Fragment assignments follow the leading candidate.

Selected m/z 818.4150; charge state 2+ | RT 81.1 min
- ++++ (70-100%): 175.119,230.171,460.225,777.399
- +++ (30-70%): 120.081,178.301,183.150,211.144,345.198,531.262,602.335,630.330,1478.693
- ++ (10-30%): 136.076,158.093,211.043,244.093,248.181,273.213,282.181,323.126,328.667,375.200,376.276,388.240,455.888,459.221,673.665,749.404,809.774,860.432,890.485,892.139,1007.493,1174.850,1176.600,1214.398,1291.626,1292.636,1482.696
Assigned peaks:
m/z 175.119: y1 +R
m/z 375.200: y3 +AE
m/z 1176.600: y10
m/z 1291.626: y11 +D
m/z 345.198: b1 +(+229.16)-D
m/z 460.225: b2 +D
m/z 531.262: b3 +A
m/z 630.330: b4 +V
m/z 777.399: b5 +F
m/z 890.485: b6 +L
m/z 158.093: y1-NH3
m/z 602.335: a4
m/z 749.404: a5
m/z 244.093: NE internal
m/z 120.081: imm F
m/z 230.171: whole tag
m/z 1292.636: y11 isotope
Candidates:
  (+229.16)-DDAVFLQNEAER, very high
Monoisotopic mass: 1634.8103 Da
Bond coverage: 8 of 11
From protein: Protein 4.2 (Epb42, P49222)
Residues: 144-155
Observed mass: 1634.815 Da

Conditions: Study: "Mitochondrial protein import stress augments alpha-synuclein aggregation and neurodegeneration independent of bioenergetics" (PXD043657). Sample source (organism): Mus musculus. Sample conditions: material: spinal cord, Triton X-100 insoluble fraction; extract: 0.5% Triton X-100 insoluble fraction. enzyme=trypsin. The experiment used Orbitrap Fusion Lumos as its mass spectrometer.